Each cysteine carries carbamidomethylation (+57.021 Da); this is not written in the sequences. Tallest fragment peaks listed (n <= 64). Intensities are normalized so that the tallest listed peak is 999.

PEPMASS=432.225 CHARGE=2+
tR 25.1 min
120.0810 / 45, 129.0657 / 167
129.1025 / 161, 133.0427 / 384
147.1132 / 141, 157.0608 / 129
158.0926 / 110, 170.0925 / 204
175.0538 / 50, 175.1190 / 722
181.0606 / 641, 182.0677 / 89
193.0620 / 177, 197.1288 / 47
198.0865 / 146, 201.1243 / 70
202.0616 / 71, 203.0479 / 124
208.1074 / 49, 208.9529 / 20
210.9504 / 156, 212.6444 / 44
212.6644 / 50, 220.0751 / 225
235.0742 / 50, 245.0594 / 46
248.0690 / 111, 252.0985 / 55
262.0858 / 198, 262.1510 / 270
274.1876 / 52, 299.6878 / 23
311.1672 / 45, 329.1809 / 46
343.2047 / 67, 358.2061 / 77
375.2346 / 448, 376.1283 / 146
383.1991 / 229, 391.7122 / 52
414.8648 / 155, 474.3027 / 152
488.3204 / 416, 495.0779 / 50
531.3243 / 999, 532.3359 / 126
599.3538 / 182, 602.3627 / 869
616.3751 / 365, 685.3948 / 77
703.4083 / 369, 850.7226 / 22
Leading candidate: CSQIISR [99%]
Mods: only the fixed ones; Chemical formula: C34H62N12O12S; Monoisotopic mass: 862.4331 Da; Cleavages seen: 6 of 6; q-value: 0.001; Observed mass: 862.435 Da; Residues the ladder does not order: none
Assignments:
| m/z | ion |
|---|---|
| 133.0427 | a1 |
| 158.0926 | y1-NH3 |
| 175.1190 | y1 |
| 201.1243 | int IS |
| 220.0751 | a2 |
| 248.0690 | b2 |
| 262.1510 | y2 |
| 299.6878 | y5-H2O++ |
| 329.1809 | int SQI |
| 343.2047 | y6-H2O++ |
| 358.2061 | y3-NH3 |
| 375.2346 | y3 |
| 376.1283 | b3 |
| 488.3204 | y4 |
| 599.3538 | y5-NH3 |
| 616.3751 | y5 |
| 685.3948 | y6-H2O |
| 703.4083 | y6 |

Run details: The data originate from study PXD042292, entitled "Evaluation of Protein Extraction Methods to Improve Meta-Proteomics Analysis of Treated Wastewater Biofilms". Digestion of the proteins employed trypsin. Instrument for these spectra: Q Exactive HF.